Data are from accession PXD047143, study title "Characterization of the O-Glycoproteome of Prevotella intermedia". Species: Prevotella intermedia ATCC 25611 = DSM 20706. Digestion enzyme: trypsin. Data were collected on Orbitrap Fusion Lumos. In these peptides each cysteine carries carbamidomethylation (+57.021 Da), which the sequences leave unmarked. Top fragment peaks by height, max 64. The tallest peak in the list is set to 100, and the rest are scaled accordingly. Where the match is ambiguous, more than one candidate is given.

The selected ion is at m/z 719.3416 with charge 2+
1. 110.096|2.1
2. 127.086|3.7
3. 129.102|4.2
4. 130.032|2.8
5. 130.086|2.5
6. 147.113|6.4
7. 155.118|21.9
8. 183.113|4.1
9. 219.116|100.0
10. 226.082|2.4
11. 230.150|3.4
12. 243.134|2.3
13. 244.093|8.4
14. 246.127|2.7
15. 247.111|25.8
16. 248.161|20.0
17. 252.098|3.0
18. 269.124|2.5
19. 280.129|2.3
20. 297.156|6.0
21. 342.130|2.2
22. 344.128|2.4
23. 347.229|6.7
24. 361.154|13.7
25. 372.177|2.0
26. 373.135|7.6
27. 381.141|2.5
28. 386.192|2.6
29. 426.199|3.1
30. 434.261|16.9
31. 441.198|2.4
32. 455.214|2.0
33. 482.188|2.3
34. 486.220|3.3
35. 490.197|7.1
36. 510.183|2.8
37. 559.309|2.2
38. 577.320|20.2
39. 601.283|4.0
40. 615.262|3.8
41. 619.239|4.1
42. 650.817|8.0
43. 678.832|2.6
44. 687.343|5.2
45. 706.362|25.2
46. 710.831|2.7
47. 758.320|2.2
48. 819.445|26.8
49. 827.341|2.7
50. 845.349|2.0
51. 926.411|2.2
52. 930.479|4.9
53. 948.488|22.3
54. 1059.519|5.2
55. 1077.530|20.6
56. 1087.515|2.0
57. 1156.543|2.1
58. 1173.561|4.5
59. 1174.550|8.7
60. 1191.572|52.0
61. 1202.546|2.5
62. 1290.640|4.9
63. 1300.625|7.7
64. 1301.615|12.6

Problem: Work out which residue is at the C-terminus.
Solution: That is lysine (K).

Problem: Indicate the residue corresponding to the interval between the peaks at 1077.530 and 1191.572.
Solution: Taking the difference yields 114.042, in agreement with asparagine (N), residue mass 114.043.

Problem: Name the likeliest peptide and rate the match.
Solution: M(+15.99)VNEELEE(+14.02)SVTK - 90%

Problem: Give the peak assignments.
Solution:
y1: 147.113
y2: 248.161
y3: 347.229
y4: 434.261
y5: 577.320
y6: 706.362
y7: 819.445
y8: 948.488
y9: 1077.530
y10: 1191.572
y11: 1290.640
b2: 247.111
b3: 361.154
b4: 490.197
b5: 619.239
y1-H2O: 129.102
y1-NH3: 130.086
y2-H2O: 230.150
y5-H2O: 559.309
y8-H2O: 930.479
y9-H2O: 1059.519
y10-H2O: 1173.561
y10-NH3: 1174.550
b2-CH4SO: 183.113
b3-CH4SO: 297.156
b3-NH3: 344.128
b4-CH4SO: 426.199
a2: 219.116
prec-CH4SO 2+: 687.343
prec-NH3 2+: 710.831
internal NE-H2O: 226.082
internal EL: 243.134
internal NE: 244.093
internal EEL: 372.177
internal NEE: 373.135
internal LEE(+14.02): 386.192
internal NEEL: 486.220

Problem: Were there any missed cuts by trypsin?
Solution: None present.

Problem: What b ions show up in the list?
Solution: b2, b3, b4 and b5.

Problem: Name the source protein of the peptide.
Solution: Copper resistance protein NlpE (CTI18_00645, A0A2G8I944), residues 130 to 141; the same sequence is also encoded elsewhere (other genes: 5).